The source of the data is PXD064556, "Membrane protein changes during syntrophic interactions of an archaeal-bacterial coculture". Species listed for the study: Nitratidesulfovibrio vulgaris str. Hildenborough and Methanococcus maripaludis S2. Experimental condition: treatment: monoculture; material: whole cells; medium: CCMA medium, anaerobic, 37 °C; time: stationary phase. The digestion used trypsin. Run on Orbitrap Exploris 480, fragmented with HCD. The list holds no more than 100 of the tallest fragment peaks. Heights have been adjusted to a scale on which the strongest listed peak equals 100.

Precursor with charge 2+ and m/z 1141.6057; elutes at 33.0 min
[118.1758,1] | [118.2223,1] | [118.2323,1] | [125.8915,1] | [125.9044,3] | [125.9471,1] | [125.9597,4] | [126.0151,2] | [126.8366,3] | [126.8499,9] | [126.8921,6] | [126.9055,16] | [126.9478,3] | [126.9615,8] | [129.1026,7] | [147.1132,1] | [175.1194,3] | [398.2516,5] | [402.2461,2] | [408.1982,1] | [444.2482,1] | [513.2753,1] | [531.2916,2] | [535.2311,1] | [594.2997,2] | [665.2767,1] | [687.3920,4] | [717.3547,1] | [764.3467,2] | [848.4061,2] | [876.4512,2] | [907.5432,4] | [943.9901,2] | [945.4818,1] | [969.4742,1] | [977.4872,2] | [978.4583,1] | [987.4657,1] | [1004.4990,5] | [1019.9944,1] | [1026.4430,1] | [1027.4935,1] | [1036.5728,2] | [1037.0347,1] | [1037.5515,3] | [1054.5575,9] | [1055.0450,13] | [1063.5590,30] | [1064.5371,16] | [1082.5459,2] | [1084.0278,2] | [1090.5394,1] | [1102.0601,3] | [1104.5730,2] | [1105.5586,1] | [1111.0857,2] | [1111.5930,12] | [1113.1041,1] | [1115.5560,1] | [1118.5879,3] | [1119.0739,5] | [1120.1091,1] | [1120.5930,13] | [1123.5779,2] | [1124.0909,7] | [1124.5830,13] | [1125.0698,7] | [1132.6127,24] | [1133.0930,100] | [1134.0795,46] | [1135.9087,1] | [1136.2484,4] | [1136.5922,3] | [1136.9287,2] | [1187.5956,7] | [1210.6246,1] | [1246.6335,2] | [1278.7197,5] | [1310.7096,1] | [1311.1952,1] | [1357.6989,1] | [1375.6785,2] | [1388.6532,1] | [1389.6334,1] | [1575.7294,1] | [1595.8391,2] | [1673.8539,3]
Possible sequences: {"LAGRPIAVEELEGMEREINR": "90%"}
Elemental formula: C96H164N30O32S
Precursor mass error: +5.2 ppm
Bond coverage: 8 of 19
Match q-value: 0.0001
Protein match: Flagella accessory protein D (flaD, Q6LWN9)
Species: Methanococcus maripaludis
Fragment annotation:
175.1194	y1+
398.2516	b4+
402.2461	y3+
513.2753	y4-H2O+
531.2916	y4+
687.3920	y5+
876.4512	b16++
907.5432	b9+
987.4657	y8-NH3+
1004.4990	y8+
1036.5728	b10+
1054.5575	b19++
1132.6127	parent-H2O++
1133.0930	parent-NH3++
1246.6335	y10+
1278.7197	b12+
1375.6785	y11+
1595.8391	b15+